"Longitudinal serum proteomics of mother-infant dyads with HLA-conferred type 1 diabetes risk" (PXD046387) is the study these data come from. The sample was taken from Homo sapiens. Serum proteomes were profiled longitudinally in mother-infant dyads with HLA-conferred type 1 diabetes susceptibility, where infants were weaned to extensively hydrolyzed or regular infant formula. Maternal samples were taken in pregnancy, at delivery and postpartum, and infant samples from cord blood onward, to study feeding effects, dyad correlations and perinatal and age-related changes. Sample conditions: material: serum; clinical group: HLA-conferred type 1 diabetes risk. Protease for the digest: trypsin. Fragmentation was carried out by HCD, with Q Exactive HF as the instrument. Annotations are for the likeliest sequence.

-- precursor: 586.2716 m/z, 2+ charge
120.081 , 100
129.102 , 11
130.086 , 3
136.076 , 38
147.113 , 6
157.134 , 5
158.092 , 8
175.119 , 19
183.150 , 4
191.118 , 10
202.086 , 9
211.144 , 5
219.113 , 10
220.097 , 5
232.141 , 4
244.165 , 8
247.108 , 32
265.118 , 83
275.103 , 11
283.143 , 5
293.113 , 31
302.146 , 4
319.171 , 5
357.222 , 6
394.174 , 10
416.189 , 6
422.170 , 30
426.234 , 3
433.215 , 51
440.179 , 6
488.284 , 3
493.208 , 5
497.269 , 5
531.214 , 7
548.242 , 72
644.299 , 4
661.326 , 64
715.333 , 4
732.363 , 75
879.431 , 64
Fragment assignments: 120.081 (imm F); 136.076 (imm Y); 158.092 (y1-NH3); 175.119 (y1); 191.118 (int(FA-CO)); 219.113 (int(FA)); 232.141 (y2); 265.118 (a2); 275.103 (b2-H2O); 293.113 (b2); 302.146 (y3-NH3); 319.171 (y3); 416.189 (y4-NH3); 422.170 (b3-H2O); 433.215 (y4); 440.179 (b3); 493.208 (b4-H2O); 531.214 (y5-NH3); 548.242 (y5); 644.299 (y6-NH3); 661.326 (y6); 715.333 (y7-NH3); 732.363 (y7); 879.431 (y8)
Candidate: EYFAIDNSGR
Confidence: very high, 99%
Other possibilities: none in contention
Mods: none
Molecular formula: C51H74N14O18
Precursor mass error: -1.6 ppm
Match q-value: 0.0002
Protein match: Cadherin-5 (CDH5, P33151)
Location: 198-207
Protein's organism: Homo sapiens
Observed mass: 1170.529 Da
Stretches of unproven order: E1-Y2